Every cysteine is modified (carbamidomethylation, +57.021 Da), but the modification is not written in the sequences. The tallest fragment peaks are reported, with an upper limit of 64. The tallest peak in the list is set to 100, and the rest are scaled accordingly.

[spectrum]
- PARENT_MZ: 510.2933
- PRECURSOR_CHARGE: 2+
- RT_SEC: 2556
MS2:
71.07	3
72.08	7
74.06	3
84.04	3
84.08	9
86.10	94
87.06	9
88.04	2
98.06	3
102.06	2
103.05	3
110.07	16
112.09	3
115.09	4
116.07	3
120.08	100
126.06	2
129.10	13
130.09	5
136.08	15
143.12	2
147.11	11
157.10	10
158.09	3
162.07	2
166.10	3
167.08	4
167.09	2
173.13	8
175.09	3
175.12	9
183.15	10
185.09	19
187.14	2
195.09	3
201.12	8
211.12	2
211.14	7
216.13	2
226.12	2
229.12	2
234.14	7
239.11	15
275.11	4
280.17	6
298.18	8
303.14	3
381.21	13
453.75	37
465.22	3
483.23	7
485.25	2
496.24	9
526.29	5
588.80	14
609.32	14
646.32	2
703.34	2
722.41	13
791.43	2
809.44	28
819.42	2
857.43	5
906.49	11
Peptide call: IPSIIDFSK - 0.99
Mods: none | Monoisotopic mass: 1018.5699 Da | Share of listed intensity explained: 73% | Bonds covered: 8 of 8 | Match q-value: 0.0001 | Protein match: 4Fe-4S ferredoxin-type domain-containing protein (Cthe_1172, A3DEM5) | Residues: 179-187 | Taxon: Acetivibrio thermocellus | Observed mass: 1018.572 Da | Residues the ladder does not order: none
Identified fragments:
120.08	Imm-F
86.10	Imm-L/I
453.75	y8++
809.44	y7+
185.09	internal PS
609.32	y5+
129.10	y1-H2O+
722.41	y6+
381.21	y3+
906.49	y8+
147.11	y1+
183.15	a2+
157.10	internal PS-CO
84.08	Imm-K-NH3
496.24	y4+
201.12	internal SI
173.13	internal SI-CO
298.18	b3+
234.14	y2+
211.14	b2+
280.17	b3-H2O+
130.09	y1-NH3+
526.29	internal PSIID
167.08	internal PS-H2O
88.04	Imm-D
216.13	y2-H2O+
229.12	internal ID
791.43	y7-H2O+

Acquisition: The sample: organism: SEM1b microbial consortium (Ruminiclostridium thermocellum, Coprothermobacter proteolyticus, Methanothermobacter thermautotrophicus and others); material: cells from culture; medium: spruce cellulose medium; time: 23 h. Protease for the digest: trypsin. Mass spectrometer Q Exactive, fragmentation HCD.